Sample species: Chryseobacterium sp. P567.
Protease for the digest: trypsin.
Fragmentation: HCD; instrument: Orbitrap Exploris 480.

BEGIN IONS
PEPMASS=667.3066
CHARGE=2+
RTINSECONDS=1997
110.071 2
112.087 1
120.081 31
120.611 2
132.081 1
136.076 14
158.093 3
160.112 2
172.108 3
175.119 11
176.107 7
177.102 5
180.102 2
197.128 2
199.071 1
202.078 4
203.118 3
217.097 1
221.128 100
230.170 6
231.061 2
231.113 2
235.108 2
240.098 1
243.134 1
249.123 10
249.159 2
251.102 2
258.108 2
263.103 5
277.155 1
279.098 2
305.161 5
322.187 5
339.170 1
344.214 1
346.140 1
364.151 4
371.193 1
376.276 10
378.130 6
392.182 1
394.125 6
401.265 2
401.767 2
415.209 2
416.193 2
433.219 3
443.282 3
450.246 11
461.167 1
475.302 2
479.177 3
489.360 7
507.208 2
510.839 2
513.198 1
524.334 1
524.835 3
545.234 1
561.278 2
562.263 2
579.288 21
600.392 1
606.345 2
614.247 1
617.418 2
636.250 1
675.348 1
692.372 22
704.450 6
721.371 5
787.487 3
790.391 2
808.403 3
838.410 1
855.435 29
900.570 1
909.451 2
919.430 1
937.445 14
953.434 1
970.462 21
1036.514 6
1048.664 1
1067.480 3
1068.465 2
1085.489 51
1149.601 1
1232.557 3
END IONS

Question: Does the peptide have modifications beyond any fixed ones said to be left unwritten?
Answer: No.

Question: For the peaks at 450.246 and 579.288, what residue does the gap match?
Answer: Difference 129.042, in line with glutamate (E) (residue mass 129.043).

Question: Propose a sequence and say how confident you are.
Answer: TFDDYIEQFR - 99%

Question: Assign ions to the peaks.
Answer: y1 at 175.119; y2 at 322.187; y3 at 450.246; y4 at 579.288; y5 at 692.372; y6 at 855.435; y7 at 970.462; y8 at 1085.489; y9 at 1232.557; b2 at 249.123; b3 at 364.151; b4 at 479.177; y1-17 at 158.093; y2-17 at 305.161; y3-17 at 433.219; y4-18 at 561.278; y4-17 at 562.263; y5-17 at 675.348; y6-17 at 838.410; y7-17 at 953.434; y8-18 at 1067.480; y8-17 at 1068.465; b2-18 at 231.113; b3-18 at 346.140; b4-18 at 461.167; a2 at 221.128; DD internal at 231.061; FD-28 internal at 235.108; EQ-18 internal at 240.098; IE internal at 243.134; YI-28 internal at 249.159; DY-28 internal at 251.102; EQ internal at 258.108; FD internal at 263.103; YI internal at 277.155; DY internal at 279.098; IEQ internal at 371.193; FDD internal at 378.130; DYI internal at 392.182; DDY internal at 394.125; DDYI internal at 507.208; immonium R-17 at 112.087; immonium F at 120.081; immonium Y at 136.076

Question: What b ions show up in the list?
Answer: b2, b3 and b4.

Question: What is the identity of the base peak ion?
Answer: m/z 221.128 corresponds to a2, i.e. the first 2 residues (TF), charge 1+, minus CO.

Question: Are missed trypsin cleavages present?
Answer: None.

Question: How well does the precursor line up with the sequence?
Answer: The error is 0.0 ppm, given a calculated m/z of 667.3066.